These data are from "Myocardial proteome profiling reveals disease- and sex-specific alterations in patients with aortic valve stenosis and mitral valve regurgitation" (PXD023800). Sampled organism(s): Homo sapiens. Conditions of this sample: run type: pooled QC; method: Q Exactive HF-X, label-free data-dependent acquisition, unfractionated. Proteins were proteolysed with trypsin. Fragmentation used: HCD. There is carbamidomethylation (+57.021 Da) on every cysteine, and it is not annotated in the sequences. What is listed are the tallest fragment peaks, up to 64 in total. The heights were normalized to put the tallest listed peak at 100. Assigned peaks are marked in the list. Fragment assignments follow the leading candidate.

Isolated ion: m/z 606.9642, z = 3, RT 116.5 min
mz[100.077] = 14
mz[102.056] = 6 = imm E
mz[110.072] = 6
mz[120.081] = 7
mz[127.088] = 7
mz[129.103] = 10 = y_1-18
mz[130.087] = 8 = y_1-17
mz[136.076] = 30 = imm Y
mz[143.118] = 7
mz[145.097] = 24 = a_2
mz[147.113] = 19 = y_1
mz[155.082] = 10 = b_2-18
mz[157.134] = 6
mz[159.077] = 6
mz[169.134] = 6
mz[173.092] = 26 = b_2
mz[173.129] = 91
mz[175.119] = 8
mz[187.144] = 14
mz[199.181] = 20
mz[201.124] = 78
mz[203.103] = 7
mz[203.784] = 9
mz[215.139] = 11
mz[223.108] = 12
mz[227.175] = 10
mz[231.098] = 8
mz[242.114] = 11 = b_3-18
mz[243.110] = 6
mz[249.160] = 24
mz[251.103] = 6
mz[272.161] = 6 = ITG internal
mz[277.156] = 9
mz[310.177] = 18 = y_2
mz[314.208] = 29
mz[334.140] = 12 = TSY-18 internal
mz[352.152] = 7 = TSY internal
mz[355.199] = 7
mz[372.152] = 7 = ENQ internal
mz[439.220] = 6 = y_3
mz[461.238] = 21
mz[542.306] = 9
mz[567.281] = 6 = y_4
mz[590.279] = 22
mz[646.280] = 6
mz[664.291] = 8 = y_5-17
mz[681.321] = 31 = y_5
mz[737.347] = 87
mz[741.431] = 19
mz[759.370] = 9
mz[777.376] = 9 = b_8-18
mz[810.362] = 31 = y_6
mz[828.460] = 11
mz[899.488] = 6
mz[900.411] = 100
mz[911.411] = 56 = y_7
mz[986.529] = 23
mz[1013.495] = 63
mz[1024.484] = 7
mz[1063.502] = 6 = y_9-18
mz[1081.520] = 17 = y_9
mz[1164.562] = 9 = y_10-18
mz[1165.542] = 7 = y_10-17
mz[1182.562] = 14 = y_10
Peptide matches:
1. ATSYTITGLTENQEYK (confidence 99%)
Modified residues: none | Chemical formula: C79H123N19O30 | Backbone bonds with an ion: 10 of 15 | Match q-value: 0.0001 | From protein: Titin (TTN, Q8WZ42) | Location: 22740-22755